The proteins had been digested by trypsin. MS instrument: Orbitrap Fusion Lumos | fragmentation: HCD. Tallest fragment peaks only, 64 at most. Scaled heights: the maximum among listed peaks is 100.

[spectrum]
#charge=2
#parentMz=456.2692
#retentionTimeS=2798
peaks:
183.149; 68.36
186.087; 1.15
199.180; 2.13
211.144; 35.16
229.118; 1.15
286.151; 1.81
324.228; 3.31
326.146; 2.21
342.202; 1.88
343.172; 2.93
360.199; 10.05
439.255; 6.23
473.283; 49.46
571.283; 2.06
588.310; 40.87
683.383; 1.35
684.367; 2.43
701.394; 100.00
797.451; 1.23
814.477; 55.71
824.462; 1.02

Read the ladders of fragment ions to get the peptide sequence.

The precursor ion (m/z 456.2692, charge 2+) has a neutral mass of 910.524 Da.

Reading from the C-terminal end, the y series starts at water plus a proton (19.018):
y? 360.199: +341.181 = an unread stretch
y? 473.283: +113.084 = L/I
y? 588.310: +115.027 = D
y? 701.394: +113.084 = L/I
y? 814.477: +113.083 = L/I
Delta mass, final y ion to intact peptide (MH+): 97.05 = P

b ladder, read from the N-terminal end, beginning with a proton (1.007):
b2 211.144: +210.137 = a gap consistent with L/I + P
b3 324.228: +113.084 = L/I
b4 439.255: +115.027 = D

Putting the steps together: PLLDL[gap 341.181]. This is not a full sequence. Mass does not tell L from I, so L stands for either.

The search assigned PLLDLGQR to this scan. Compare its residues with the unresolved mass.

341.181 Da is GQR, whose residues add up to 341.181.
Calculated mass 910.524 Da; observed 910.524 Da.

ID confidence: 99%
Ion assignments:
360.199	y3
473.283	y4
588.310	y5
701.394	y6
814.477	y7
211.144	b2
324.228	b3
439.255	b4
286.151	y2-NH3
343.172	y3-NH3
571.283	y5-NH3
683.383	y6-H2O
684.367	y6-NH3
797.451	y7-NH3
183.149	a2
186.087	internal GQ
229.118	internal LD
342.202	internal LLD